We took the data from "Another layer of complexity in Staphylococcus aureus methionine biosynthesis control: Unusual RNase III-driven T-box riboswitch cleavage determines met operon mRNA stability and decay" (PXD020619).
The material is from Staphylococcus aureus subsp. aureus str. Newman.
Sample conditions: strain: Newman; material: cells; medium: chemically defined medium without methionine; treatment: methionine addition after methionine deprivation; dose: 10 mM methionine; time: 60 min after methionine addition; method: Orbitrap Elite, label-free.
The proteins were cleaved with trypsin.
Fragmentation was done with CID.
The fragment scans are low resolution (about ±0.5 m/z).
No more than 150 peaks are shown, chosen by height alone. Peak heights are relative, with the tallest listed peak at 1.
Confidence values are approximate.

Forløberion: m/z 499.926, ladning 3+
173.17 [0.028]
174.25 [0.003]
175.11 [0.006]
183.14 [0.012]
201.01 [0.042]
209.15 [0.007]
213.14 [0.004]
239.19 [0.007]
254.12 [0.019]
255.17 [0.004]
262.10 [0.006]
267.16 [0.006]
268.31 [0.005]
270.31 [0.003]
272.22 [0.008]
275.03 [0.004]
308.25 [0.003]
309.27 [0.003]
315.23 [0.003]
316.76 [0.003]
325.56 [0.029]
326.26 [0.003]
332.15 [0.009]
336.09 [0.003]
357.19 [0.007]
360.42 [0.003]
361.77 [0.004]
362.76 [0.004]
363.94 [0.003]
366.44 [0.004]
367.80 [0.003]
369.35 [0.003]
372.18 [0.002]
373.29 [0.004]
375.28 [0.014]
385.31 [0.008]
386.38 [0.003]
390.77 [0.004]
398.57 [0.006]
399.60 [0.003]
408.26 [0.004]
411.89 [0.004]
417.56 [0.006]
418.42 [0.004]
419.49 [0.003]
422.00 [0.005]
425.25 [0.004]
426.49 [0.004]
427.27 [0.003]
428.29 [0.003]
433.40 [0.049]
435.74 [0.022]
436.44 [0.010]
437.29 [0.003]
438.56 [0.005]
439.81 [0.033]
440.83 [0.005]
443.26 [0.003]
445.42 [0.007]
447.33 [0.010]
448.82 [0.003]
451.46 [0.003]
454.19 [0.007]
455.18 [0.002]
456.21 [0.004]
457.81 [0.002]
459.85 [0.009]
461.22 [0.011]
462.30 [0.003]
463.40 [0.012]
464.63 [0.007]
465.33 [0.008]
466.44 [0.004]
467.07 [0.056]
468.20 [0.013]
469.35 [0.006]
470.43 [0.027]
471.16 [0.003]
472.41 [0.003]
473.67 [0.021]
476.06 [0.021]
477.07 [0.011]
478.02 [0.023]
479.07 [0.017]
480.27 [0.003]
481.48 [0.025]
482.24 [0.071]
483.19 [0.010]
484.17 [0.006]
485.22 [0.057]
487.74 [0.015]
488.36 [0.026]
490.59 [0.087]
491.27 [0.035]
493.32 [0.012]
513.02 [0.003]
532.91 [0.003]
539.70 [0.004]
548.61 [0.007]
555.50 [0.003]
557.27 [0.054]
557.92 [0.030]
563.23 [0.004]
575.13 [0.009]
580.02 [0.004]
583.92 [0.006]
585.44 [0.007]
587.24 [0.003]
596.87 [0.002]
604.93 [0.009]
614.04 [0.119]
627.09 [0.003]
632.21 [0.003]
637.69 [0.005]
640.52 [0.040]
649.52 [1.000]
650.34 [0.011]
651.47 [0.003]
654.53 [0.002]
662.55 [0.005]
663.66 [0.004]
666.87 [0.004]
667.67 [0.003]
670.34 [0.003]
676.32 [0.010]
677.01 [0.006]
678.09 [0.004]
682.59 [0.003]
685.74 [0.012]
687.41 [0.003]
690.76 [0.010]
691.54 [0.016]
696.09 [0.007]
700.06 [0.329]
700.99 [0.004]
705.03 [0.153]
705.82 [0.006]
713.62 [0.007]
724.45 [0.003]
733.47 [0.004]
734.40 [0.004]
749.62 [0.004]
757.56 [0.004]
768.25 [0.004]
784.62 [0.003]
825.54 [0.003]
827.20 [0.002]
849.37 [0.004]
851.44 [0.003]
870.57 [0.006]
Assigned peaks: 435.74 = y8++ | 614.04 = y11++ | 649.52 = y12++ | 433.40 = y12+++ | 700.06 = y13++ | 467.07 = y13+++ | 491.27 = y9-H2O++ | 482.24 = b5-NH3+ | 173.17 = a2+ | 483.19 = b5-NH3+ isotope
Best hit: VTALNEHASKDNAK
Assignment confidence: confident, 99%
PTMs: none
Elemental formula: C62H104N20O23
Explained intensity: 56%
Bond coverage: 4 of 13
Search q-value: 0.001